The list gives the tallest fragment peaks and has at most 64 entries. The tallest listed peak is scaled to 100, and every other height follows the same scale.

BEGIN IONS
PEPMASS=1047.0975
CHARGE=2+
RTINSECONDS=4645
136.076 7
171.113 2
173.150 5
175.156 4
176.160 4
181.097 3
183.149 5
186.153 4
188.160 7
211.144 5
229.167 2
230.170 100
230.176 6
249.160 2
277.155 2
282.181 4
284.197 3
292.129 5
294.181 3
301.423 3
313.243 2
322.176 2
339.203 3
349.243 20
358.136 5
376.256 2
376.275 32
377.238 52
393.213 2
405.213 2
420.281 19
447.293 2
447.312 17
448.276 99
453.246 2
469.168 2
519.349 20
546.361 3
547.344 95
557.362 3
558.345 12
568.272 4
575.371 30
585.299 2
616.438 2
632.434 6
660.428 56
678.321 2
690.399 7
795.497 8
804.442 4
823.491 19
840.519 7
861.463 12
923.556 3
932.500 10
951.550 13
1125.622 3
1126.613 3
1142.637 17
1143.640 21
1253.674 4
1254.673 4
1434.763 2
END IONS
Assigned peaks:
y1 +K[+229.1629] 376.275
y2 +A 447.312
y3 +Q 575.371
y4 +D 690.399
y5 +N 804.442
y6 +G 861.463
y7 +A 932.500
y9 +PL 1142.637
b1 +[+229.1629]-F 377.238
b2 +A 448.276
b3 +V 547.344
b4 +L 660.428
b5 +Y 823.491
b6 +Q 951.550
y3-H2O 557.362
y3-NH3 558.345
y10-NH3 1253.674
a1 349.243
a2 420.281
a3 519.349
a4 632.434
a5 795.497
a6 923.556
int. AV 171.113
int. PL-CO 183.149
int. PL 211.144
int. LY-CO 249.160
int. LY 277.155
int. PLA 282.181
int. AVL 284.197
int. YQ 292.129
int. QPL 339.203
int. NDQ 358.136
int. LYQ 405.213
int. PLAGN 453.246
int. PLAGND 568.272
Imm-Y 136.076
whole tag 230.170
y9 isotope 1143.640
y10-NH3 isotope 1254.673
Suggested sequence: [+229.1629]-FAVLYQPLAGNDQAK[+229.1629]
Assignment confidence: firm
Other candidates: none close
Calculated mass: 2092.1723 Da
Precursor mass error: +3.9 ppm
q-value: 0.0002
Organism: Mus musculus
Observed mass: 2092.180 Da
Order not fixed by the main ion series: P7-L8

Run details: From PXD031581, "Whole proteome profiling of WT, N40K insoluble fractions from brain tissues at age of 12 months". The biological material was derived from Mus musculus. The sample: run type: fraction series; material: hippocampus; time: 12 months of age; extract: RIPA-insoluble fraction (8 M urea, 2% SDS); tmt mix: wild type and N40K transgenic; fraction: 36. The digest was prepared with trypsin. Mass spectrometer: Q Exactive HF. Fragmentation method: HCD.